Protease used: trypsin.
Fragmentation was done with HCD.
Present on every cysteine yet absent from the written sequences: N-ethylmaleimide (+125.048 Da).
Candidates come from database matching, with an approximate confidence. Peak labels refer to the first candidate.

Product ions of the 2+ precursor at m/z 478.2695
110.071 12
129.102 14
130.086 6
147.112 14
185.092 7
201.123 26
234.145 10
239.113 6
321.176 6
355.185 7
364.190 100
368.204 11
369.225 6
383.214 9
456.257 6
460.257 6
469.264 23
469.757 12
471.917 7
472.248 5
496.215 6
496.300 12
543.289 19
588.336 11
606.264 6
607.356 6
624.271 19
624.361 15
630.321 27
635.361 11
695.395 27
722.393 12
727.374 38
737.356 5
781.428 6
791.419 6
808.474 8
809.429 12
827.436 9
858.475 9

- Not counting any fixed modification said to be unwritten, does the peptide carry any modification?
  No, none.

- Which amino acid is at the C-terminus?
  Lysine (K).

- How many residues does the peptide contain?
  9 residues.

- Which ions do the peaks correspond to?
  147.112 = y1; 234.145 = y2; 321.176 = y3; 588.336 = y6; 858.475 = y8; 368.204 = b3; 635.361 = b6; 722.393 = b7; 809.429 = b8; 129.102 = y1-H2O; 130.086 = y1-NH3; 791.419 = b8-H2O; 781.428 = a8; 469.264 = precursor-H2O++; 469.757 = precursor-NH3++

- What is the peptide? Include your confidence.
  PNRPGLSSK
Reliability: 99%